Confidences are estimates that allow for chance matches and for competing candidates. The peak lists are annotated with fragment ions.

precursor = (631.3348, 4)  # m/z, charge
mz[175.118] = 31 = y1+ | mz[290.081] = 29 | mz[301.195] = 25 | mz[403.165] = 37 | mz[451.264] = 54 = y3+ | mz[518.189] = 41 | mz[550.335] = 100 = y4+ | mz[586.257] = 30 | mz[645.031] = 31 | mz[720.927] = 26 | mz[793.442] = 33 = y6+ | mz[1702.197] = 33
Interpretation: QTHPGPLKDVLQADGATGWVLYR - low, 60%
Observed mass: 2521.310 Da

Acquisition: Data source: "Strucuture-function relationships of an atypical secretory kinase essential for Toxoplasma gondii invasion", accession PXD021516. The sample is from Toxoplasma gondii GT1. Protease: trypsin. Mass spectrometer: Q Exactive Plus.